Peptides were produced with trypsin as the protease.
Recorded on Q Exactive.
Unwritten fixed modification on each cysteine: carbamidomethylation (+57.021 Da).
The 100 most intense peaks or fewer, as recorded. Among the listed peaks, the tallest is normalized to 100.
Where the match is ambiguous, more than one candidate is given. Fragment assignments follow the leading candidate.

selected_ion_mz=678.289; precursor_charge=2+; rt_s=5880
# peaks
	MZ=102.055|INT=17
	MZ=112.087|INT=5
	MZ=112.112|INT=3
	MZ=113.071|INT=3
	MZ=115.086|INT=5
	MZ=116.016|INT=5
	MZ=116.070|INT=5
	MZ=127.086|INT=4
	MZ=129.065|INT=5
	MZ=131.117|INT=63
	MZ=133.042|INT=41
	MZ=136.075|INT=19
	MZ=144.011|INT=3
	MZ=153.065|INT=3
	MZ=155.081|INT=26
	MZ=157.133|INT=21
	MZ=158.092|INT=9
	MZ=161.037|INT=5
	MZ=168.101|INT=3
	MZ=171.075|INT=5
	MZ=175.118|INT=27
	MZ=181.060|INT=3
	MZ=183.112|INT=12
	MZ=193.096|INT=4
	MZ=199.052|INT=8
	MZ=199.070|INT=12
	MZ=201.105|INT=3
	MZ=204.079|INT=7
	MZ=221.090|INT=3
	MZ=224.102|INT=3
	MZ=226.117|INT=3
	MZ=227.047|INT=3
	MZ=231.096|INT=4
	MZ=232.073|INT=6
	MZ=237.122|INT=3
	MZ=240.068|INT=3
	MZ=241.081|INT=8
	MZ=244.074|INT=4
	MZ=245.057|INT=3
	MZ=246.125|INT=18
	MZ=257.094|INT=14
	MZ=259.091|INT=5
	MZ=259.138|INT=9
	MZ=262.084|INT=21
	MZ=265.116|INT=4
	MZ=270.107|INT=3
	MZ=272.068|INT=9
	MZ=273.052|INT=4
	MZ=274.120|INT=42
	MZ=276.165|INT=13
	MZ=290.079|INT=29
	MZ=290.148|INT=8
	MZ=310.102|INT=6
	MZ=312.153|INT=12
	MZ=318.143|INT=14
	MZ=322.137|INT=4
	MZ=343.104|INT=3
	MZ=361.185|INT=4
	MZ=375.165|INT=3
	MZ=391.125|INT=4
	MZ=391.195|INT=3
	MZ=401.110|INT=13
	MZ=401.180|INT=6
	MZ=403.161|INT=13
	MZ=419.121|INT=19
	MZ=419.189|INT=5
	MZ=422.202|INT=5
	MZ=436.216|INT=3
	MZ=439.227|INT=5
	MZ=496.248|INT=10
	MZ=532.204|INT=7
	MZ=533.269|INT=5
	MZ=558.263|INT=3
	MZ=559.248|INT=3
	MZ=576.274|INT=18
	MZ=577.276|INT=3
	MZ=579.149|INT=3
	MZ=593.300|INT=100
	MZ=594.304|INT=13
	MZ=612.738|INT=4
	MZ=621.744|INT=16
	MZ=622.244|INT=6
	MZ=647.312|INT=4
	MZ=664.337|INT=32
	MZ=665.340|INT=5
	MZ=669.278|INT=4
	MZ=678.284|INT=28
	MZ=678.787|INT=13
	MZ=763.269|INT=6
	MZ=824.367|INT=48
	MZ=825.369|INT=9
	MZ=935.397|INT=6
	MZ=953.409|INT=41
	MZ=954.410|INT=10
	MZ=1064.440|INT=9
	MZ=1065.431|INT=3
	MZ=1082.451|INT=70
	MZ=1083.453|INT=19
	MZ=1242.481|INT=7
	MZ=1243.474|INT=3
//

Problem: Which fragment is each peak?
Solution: 102.055 is imm. E, 112.087 is imm. R-NH3, 127.086 is PG-CO internal, 133.042 is imm. C(cam), 136.075 is imm. Y, 155.081 is PG internal, 158.092 is y1-NH3, 175.118 is y1, 193.096 is GY-CO internal, 204.079 is CA-CO internal, 221.090 is GY internal, 226.117 is APG internal, 231.096 is EE-CO internal, 232.073 is CA internal, 237.122 is YT-CO internal, 241.081 is EE-H2O internal, 246.125 is a2, 259.091 is EE internal, 259.138 is y2-NH3, 262.084 is CE-CO internal, 265.116 is YT internal, 272.068 is CE-H2O internal, 274.120 is b2, 276.165 is y2, 290.079 is CE internal, 318.143 is PGY internal, 322.137 is GYT internal, 375.165 is a3, 401.110 is CEE-H2O internal, 403.161 is b3, 419.121 is CEE internal, 419.189 is PGYT internal, 422.202 is y3-NH3, 439.227 is y3, 496.248 is y4, 532.204 is b4, 576.274 is y5-NH3, 577.276 is y5-NH3 iso1, 579.149 is CEEC internal, 593.300 is y5, 594.304 is y5 iso1, 612.738 is y10-H2O 2+, 621.744 is y10 2+, 622.244 is y10 2+ iso1, 647.312 is y6-NH3, 664.337 is y6, 665.340 is y6 iso1, 669.278 is prec-H2O 2+, 678.284 is prec 2+, 678.787 is prec 2+ iso1, 763.269 is b6, 824.367 is y7, 825.369 is y7 iso1, 935.397 is y8-H2O, 953.409 is y8, 954.410 is y8 iso1, 1064.440 is y9-H2O, 1082.451 is y9, 1083.453 is y9 iso1, 1242.481 is y10, 1243.474 is y10 iso1

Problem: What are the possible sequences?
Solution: LCEECAPGYTR
Conf.: near certain, 99%
Next best: none in contention

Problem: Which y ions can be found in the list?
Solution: y1, y2, y3, y4, y5, y6, y7, y8, y9 and y10.

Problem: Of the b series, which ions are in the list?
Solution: b2, b3, b4 and b6.

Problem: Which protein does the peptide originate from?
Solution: UNC-52/Perlecan, putative (Bm8494, A0A4E9FES7), residues 1083 to 1093 (not unique: other genes encoding it, 1).

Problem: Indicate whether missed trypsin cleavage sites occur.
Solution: There are none.